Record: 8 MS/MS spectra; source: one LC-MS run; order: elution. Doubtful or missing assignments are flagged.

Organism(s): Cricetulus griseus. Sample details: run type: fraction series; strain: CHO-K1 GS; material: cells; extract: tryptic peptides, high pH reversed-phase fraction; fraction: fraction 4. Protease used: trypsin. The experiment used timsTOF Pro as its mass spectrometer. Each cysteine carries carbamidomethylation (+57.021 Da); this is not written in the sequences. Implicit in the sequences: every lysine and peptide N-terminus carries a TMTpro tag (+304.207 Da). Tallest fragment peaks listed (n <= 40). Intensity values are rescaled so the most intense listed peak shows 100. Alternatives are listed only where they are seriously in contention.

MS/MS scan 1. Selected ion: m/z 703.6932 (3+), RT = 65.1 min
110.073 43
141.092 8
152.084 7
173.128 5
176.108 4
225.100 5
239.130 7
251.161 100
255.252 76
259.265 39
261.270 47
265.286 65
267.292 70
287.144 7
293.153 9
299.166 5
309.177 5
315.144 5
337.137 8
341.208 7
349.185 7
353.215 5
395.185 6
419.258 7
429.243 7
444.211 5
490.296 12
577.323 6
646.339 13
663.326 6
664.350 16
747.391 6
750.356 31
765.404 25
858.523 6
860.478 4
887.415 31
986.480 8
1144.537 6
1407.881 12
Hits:
1) NASSTLSSAVHSQCVTR [firm]
Modified residues: only the fixed ones; Share of listed intensity explained: 30%; Bonds covered: 10 of 16
Marked peaks:
110.07: immonium H
419.26: b(1)
444.21: y(7)(2+)
490.30: b(2)
577.32: b(3)
646.34: b(4)-H2O
663.33: y(5)
664.35: b(4)
747.39: b(5)-H2O
750.36: y(6)
765.40: b(5)
860.48: b(6)-H2O
887.42: y(7)
986.48: y(8)
1144.54: y(10)

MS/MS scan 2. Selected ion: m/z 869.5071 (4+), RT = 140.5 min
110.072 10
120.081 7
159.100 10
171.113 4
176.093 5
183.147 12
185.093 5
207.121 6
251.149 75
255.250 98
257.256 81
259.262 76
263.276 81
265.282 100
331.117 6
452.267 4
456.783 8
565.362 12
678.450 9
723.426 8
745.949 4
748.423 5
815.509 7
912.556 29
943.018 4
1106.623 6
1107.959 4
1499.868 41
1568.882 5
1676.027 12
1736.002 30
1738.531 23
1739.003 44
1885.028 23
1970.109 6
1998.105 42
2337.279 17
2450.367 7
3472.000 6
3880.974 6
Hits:
1) QGSFTIEKPSSNIPIELIPHINK [good]
Modified residues: only the fixed ones; Share of listed intensity explained: 24%; Bonds covered: 9 of 22
Marked peaks:
110.07: immonium H
120.08: immonium F
456.78: y(5)(2+)
565.36: y(2)
678.45: y(3)
815.51: y(4)
912.56: y(5)
943.02: b(12)(2+)
1499.87: b(8)
1885.03: b(12)
1970.11: a(13)
1998.11: b(13)
2337.28: b(16)
2450.37: b(17)

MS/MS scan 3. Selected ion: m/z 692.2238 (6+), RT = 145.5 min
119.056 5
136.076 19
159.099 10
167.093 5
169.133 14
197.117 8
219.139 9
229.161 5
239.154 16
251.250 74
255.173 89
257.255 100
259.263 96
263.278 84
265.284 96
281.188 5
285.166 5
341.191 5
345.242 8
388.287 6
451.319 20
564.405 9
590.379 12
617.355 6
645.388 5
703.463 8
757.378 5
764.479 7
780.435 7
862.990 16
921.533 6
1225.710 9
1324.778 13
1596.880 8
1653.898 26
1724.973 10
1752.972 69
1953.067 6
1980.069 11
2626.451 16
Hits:
1) SVVLMSHLGRPDGVPMPDKYSLEPVAAELK [good]
Modified residues: only the fixed ones; Share of listed intensity explained: 21%; Bonds covered: 9 of 29
Marked peaks:
136.08: immonium Y
451.32: y(1)
564.41: y(2)
590.38: b(3)
645.39: int(PDK)
703.46: b(4)
764.48: y(4)
921.53: b(6)
1596.88: b(12)
1653.90: b(13)
1724.97: a(14)
1752.97: b(14)

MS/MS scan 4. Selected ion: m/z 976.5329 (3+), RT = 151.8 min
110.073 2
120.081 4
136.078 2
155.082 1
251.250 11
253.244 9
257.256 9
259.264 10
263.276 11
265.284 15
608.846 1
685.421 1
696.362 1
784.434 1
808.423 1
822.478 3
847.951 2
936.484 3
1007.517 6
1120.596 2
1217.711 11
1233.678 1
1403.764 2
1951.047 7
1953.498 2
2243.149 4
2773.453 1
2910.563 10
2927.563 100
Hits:
1) NNQFQALLQYADPLNAHYAK [good]
Modified residues: only the fixed ones; Share of listed intensity explained: 62%; Bonds covered: 9 of 19
Marked peaks:
110.07: immonium H
120.08: immonium F
136.08: immonium Y
685.42: y(3)
808.42: b(4)
822.48: y(4)
847.95: y(12)(2+)
936.48: b(5)
1007.52: b(6)
1120.60: b(7)
1217.71: y(8)
1233.68: b(8)
1403.76: y(10)
2243.15: b(17)
2927.56: precursor

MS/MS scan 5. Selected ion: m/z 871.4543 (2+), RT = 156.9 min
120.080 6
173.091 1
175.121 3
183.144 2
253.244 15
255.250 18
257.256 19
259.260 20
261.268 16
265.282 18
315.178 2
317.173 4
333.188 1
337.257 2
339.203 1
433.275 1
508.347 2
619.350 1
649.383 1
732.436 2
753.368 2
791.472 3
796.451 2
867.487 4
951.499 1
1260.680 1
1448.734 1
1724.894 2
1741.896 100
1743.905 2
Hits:
1) QWLQEAMSAAFR [good]
Modified residues: only the fixed ones; Share of listed intensity explained: 45%; Bonds covered: 5 of 11
Marked peaks:
120.08: immonium F
175.12: y(1)
433.28: b(1)
619.35: b(2)
732.44: b(3)
753.37: y(7)
1741.90: precursor
Likely interfering peptide: SVSAFAPICNPVLCPWGK/3 at m/z 871.14, with b(4) 649.38, y(4) 791.47, b(5) 796.45, b(6) 867.49, y(5) 951.50

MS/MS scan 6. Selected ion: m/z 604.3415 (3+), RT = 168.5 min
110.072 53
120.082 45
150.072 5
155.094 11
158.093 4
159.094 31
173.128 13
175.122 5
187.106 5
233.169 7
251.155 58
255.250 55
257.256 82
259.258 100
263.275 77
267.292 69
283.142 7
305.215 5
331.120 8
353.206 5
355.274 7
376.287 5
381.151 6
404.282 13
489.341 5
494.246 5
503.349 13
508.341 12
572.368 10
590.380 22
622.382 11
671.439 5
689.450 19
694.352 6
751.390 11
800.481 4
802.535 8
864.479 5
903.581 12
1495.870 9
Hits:
1) LADPVFIGFCVLR [good]
Modified residues: only the fixed ones; Share of listed intensity explained: 10%; Bonds covered: 5 of 12
Marked peaks:
120.08: immonium F
158.09: y(1)-NH3
175.12: y(1)
305.22: intact tag
489.34: b(2)
751.39: y(6)
800.48: b(5)
864.48: y(7)

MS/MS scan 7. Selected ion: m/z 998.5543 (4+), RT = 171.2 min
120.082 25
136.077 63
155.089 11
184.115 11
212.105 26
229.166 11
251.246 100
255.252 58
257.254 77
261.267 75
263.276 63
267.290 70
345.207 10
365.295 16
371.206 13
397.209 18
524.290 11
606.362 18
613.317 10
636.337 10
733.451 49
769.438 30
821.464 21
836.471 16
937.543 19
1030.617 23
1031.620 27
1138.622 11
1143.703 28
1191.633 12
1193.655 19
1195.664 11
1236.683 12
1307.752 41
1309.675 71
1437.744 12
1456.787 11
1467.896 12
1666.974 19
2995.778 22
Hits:
1) TISSAGPLYIPESSVLLSPNPEVVVTVGFPGAGK [tentative]
Marked peaks:
120.08: immonium F
136.08: immonium Y
613.32: int(PESSVL)
636.34: int(PNPEVV)
733.45: y(5)
821.46: b(6)
937.54: y(7)
1307.75: b(10)

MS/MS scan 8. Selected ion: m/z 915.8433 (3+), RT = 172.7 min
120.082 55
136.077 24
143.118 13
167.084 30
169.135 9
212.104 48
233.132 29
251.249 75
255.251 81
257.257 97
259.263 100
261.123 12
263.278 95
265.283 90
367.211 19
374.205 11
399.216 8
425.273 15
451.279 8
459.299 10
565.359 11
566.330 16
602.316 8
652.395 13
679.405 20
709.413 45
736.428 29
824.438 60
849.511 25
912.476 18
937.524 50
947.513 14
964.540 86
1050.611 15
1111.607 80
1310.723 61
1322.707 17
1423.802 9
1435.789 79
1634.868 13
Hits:
1) FNLGLDFPNLPYLLDGSNK [firm]
Modified residues: only the fixed ones; Share of listed intensity explained: 53%; Bonds covered: 14 of 18
Marked peaks:
120.08: immonium F
136.08: immonium Y
212.10: int(PN)
261.12: int(PY)
374.21: int(LPY)
565.36: y(2)
566.33: b(2)
602.32: int(PYLLD)
652.40: y(3)
679.41: b(3)
709.41: y(4)
736.43: b(4)
824.44: y(5)
849.51: b(5)
937.52: y(6)
947.51: b(6)-NH3
964.54: b(6)
1050.61: y(7)
1111.61: b(7)
1310.72: y(9)
1322.71: b(9)
1423.80: y(10)
1435.79: b(10)